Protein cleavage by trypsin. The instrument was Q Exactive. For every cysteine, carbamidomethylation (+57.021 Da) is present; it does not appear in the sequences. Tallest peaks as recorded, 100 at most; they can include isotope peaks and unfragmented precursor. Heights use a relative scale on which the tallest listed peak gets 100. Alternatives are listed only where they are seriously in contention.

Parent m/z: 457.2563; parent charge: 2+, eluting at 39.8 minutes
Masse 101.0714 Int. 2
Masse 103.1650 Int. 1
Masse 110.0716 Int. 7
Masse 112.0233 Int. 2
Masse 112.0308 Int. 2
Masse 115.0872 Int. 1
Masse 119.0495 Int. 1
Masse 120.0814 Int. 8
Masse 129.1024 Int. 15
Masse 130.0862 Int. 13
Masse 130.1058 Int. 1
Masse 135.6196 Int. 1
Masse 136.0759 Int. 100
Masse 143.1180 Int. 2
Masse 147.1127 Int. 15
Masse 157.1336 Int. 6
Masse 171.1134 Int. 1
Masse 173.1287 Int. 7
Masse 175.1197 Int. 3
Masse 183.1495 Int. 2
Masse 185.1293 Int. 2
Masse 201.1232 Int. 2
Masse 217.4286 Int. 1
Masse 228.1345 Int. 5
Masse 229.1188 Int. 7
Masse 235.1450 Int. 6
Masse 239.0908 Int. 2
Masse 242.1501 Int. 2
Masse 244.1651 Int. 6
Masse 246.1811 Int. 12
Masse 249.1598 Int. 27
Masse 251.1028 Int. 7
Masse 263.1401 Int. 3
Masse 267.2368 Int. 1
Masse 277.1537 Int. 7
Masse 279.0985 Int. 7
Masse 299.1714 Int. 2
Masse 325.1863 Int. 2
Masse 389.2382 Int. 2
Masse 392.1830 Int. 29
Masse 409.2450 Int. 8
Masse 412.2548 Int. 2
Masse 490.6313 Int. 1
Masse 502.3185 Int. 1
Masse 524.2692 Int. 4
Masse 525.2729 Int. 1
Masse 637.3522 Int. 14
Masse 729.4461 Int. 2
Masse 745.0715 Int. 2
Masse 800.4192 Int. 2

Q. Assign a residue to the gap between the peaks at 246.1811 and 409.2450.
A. The distance between the peaks is 163.0639, which fits the residue mass of tyrosine (Y), 163.0633.

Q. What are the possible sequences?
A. LYIDYVK (prob. 99%)

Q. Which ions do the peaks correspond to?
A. y1-18 at 129.1024, y1-17 at 130.0862, y1-18+i at 130.1058, Imm-Y at 136.0759, y1 at 147.1127, ID-28 internal at 201.1232, ID internal at 229.1188, YV-28 internal at 235.1450, y2 at 246.1811, a2 at 249.1598, DY-28 internal at 251.1028, YV internal at 263.1401, b2 at 277.1537, DY internal at 279.0985, YID internal at 392.1830, y3 at 409.2450, y4 at 524.2692, y4+i at 525.2729, y5 at 637.3522, y6 at 800.4192